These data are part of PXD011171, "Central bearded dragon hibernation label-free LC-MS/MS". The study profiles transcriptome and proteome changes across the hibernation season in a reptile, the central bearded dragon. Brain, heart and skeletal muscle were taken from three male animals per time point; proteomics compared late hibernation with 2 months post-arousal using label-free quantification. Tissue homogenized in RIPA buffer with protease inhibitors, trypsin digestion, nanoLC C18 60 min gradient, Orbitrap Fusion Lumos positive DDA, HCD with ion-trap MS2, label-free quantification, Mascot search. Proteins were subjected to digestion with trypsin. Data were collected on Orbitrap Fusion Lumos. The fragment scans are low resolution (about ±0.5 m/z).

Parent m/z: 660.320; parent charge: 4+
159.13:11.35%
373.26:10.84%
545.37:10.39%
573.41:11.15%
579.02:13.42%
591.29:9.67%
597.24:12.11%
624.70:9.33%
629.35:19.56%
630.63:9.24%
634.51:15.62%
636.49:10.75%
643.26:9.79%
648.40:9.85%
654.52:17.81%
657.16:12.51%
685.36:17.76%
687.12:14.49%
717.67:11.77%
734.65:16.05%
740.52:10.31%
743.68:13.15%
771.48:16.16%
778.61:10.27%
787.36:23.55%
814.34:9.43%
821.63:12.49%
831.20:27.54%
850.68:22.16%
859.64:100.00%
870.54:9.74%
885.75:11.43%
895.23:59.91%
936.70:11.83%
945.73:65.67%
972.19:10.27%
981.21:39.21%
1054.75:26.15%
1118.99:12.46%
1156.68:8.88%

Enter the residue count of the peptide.
Number of residues: 27.

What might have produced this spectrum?
SASGVEFATAGSSNTDTGKVHGSLETK, very high

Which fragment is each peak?
159.13	b2
579.02	y11^2
597.24	y18^3
634.51	y6
636.49	y12^2
654.52	y20^3
687.12	y13^2
771.48	y7
778.61	y15-18^2
787.36	y15^2
831.20	y16^2
850.68	b9 or y17-18^2
859.64	y17^2
870.54	y8
895.23	y18^2
936.70	y19-18^2
945.73	y19^2
972.19	y20-18^2
981.21	y20^2
1054.75	y21^2
1118.99	y22^2
1156.68	y11

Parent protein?
Non-selective voltage-gated ion channel VDAC2 (VDAC2, A0A6J0TT98), residues 72 to 98.

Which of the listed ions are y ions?
y6, y7, y8, y11, y12, y13, y15, y16, y17, y18, y19, y20, y21 and y22.